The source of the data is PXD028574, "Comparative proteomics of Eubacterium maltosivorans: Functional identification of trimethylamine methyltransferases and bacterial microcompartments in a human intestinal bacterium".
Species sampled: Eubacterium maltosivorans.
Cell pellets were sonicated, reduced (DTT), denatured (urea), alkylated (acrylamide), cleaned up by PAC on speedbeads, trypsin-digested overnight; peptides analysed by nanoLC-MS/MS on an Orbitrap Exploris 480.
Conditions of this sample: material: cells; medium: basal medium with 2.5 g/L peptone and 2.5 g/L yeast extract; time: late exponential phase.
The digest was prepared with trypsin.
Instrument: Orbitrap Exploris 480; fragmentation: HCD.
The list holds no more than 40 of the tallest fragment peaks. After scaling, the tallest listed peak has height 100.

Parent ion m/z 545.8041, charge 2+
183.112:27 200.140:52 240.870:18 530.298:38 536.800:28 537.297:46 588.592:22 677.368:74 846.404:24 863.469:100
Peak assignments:
  530.298 y4
  677.368 y5 +F
  863.469 y7 +SV
  200.140 a2
  536.800 precursor-H2O++
  537.297 precursor-NH3++
Best match: QVSVFIQNR
Confidence: probable, 90%
Formula: C48H79N15O14
Bond coverage: 3 of 8
From protein: ACT domain-containing protein (CPZ25_017685, A0A4P9CBN9)
Order not fixed by the main ion series: Q1-V2, S3-V4, I6-R9